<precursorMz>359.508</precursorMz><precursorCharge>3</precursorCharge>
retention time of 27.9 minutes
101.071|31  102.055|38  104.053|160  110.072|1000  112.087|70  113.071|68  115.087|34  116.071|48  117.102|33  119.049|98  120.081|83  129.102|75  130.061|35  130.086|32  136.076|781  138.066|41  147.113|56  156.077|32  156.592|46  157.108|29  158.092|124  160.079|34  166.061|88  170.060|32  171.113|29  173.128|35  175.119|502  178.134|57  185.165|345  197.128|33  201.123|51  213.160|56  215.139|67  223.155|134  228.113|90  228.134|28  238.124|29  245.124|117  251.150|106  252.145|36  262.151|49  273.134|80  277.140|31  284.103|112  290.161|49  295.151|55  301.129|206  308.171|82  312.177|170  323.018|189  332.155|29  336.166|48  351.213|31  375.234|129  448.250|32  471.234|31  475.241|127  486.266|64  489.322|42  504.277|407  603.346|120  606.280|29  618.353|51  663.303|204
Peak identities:
175.12  y1
312.18  y2
156.59  y2(2+)
475.24  y3
238.12  y3(2+)
606.28  y4
663.30  y5
332.16  y5(2+)
301.13  b2
471.23  b4
157.11  y1-H2O
158.09  y1-NH3
295.15  y2-NH3
273.13  a2
171.11  internal LG
223.16  internal HL-CO
251.15  internal HL
308.17  internal HLG
104.05  imm. M
110.07  imm. H
112.09  imm. R-NH3
136.08  imm. Y
Peptide call: YHLGMYHR
Match confidence: high, 99%
PTMs: none; Elemental formula: C49H69N15O11S; Calculated mass: 1075.5022 Da; Intensity explained: 56%; Bond coverage: 6 of 7; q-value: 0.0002; From protein: 2-oxoglutarate dehydrogenase complex component E1 (Ogdh, Q60597); Location: 349-356; Taxon: Mus musculus; Order not fixed by the main ion series: Y1-H2

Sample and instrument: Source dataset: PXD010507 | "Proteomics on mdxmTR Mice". Taxon: Mus musculus. Conditions of this sample: strain: mdxmTR; material: skeletal muscle. Proteolysis was carried out with trypsin. Acquisition was done on Q Exactive.